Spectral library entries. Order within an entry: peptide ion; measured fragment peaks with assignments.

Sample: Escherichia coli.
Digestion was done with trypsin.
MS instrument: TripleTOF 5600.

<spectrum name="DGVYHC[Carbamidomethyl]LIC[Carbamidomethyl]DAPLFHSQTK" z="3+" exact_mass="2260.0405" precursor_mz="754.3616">
<masses>86.092 102.053 112.047 136.061 147.111 231.099 263.130 285.126 330.088 428.035 446.268 463.265 544.268 586.156 600.321 656.389 676.313 732.287 747.392 835.429 844.441 845.351 845.396 957.528 957.533 958.446 962.540 1233.488 1303.618 1304.558</masses>
<heights>363 182 182 636 182 182 183 182 208 596 272 274 297 297 272 818 412 363 454 298 300 274 454 999 363 272 272 545 454 365</heights>
<assignment>"" "" "" "" "y1" "" "" "" "" "" "" "" "" "" "y5" "" "" "b6" "y6" "" "" "b7" "y14++" "y8" "" "b8" "" "b10" "y11" "b11"</assignment>
</spectrum>
Match confidence: 0.99

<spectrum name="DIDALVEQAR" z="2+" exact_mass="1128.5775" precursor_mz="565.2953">
<masses>86.101 136.061 175.132 201.124 229.120 244.122 246.160 252.075 259.107 300.151 344.143 344.159 374.208 374.238 387.188 399.217 415.188 447.264 483.253 486.219 500.271 503.250 503.279 528.267 571.287 580.268 602.325 627.336 676.321 686.347 715.386 715.412 749.409 786.418 786.461 830.455 883.467 884.445 901.455 901.483 930.523 998.474 1045.461 1103.517 1238.545</masses>
<heights>139 65 65 818 258 60 99 99 59 85 320 159 159 60 65 85 441 65 60 70 139 578 119 258 79 65 999 258 79 40 144 419 54 218 317 59 59 45 459 764 40 40 40 40 67</heights>
<assignment>"" "" "" "a2" "b2" "" "y2" "" "" "" "b3" "" "y3" "" "a4" "" "b4" "" "" "" "a5" "y4" "" "b5" "" "" "y5" "b6" "" "" "" "y6" "" "" "y7" "" "y8-H2O" "b8" "" "y8" "" "" "" "" ""</assignment>
</spectrum>
Match confidence: 0.99